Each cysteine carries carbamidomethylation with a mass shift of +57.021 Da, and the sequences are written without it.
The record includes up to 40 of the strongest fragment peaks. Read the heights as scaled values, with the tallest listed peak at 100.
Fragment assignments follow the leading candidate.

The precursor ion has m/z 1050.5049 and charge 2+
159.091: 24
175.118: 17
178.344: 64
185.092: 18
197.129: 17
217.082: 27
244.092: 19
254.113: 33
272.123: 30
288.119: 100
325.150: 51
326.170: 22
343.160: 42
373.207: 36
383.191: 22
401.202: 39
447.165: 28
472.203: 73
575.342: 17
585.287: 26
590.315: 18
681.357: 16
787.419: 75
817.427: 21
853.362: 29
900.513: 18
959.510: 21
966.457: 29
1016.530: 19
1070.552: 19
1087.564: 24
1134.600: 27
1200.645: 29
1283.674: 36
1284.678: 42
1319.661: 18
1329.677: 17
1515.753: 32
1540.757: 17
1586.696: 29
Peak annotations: [(288.119, "b3"), (401.202, "b4"), (373.207, "a4"), (1586.696, "y13"), (383.191, "b4-H2O")]
Best hit: TEGLIPLQMMHDIIDNEM (very weak); CGSAAICFVSFLPDILDSK (very weak)
Measured neutral mass: 2098.995 Da

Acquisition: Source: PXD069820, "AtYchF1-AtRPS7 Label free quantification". Source organism: Arabidopsis thaliana. The sample: material: whole seedlings; time: 11 days old. Proteolysis: trypsin. Fragmentation was carried out by HCD, with Orbitrap Fusion Lumos as the instrument.